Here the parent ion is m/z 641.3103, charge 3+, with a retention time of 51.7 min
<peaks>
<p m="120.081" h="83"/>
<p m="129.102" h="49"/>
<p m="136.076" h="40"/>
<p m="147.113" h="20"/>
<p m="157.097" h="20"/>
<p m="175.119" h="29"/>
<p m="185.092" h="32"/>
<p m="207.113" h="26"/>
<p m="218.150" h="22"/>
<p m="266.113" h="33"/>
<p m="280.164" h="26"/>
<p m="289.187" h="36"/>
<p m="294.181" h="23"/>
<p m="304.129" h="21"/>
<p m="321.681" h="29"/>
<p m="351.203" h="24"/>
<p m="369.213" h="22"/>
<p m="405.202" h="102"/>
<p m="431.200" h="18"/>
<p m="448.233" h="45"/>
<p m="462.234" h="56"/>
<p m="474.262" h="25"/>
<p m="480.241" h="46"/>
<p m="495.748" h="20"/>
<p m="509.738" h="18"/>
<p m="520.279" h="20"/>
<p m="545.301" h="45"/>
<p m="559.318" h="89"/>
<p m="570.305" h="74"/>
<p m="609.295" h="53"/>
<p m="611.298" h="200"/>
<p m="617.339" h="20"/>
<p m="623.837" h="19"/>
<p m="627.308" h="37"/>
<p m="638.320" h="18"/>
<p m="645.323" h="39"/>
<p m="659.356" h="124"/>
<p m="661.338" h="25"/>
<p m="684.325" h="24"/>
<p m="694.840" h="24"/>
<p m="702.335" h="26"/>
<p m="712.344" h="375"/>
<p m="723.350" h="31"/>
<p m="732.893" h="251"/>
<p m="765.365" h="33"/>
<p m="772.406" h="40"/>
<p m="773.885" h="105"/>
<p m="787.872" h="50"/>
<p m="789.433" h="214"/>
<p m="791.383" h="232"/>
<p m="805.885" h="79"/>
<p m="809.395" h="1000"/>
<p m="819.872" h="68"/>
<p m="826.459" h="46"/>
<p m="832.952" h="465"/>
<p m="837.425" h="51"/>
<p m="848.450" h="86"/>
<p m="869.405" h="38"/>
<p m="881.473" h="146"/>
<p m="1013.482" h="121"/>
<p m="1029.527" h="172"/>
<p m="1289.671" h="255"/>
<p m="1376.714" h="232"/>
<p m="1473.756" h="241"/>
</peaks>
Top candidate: EGPLTFYTGFPTYC[Carbamidomethyl]IR (90%)
Modifications: carbamidomethylation on C14 | Elemental formula: C90H128N20O25S | Theoretical neutral mass: 1920.9080 Da | Precursor error: +0.5 ppm | Explained intensity: 40% | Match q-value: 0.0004 | Measured neutral mass: 1920.909 Da | Residues the ladder does not order: E1-F6, Y7-T8, G9-F10, C14-I15
What each peak is: 120.081 is imm(F), 136.076 is imm(Y), 175.119 is y1, 266.113 is b3-H2O, 369.213 is int GPLT, 405.202 is y6^2+, 448.233 is y3, 480.241 is b5-H2O, 611.298 is y4, 627.308 is b6-H2O, 645.323 is b6, 712.344 is y5, 791.383 is y6-H2O, 809.395 is y6, 1013.482 is y8

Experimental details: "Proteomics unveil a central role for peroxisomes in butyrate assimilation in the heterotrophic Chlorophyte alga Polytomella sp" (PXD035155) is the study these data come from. Sample organism: Polytomella sp. SAG 198.80. Digestion protease: trypsin. These spectra were measured on Q Exactive HF.